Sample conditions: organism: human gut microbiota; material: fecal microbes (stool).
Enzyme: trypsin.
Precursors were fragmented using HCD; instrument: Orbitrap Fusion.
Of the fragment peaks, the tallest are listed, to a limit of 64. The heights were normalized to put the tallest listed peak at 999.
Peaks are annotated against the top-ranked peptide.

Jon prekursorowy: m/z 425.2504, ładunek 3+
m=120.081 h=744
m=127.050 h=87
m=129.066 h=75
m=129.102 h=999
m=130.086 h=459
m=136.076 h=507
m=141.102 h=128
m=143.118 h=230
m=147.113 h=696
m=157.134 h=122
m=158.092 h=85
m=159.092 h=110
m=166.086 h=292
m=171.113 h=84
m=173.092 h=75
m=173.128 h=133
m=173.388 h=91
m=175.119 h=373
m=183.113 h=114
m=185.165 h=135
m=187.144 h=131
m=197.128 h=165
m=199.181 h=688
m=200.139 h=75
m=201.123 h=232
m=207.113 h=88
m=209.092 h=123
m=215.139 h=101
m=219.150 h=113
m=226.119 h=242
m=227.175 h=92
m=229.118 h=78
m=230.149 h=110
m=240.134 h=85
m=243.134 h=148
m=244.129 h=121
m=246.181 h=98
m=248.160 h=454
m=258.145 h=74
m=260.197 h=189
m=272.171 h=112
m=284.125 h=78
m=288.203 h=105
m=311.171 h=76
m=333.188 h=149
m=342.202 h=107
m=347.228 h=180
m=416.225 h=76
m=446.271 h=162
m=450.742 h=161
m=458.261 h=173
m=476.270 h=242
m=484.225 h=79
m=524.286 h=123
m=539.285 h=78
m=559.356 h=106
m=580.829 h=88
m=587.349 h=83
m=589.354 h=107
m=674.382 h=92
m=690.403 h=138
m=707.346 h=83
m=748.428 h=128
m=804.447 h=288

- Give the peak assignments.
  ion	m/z
y1 +K	147.113
y2 +T	248.160
y3 +V	347.228
y4 +E	476.270
y5 +I	589.354
y6 +T	690.403
y7 +N	804.447
y9^2+ +DK	524.286
y10^2+ +I	580.829
b2 +LI	227.175
b3 +D	342.202
y1-H2O	129.102
y1-NH3	130.086
y2-H2O	230.149
y4-H2O	458.261
a2	199.181

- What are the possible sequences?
  LIDKNTIEVTK
Posterior probability: 0.99

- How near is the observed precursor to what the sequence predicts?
  Calculated m/z 425.2502 implies an error of +0.4 ppm.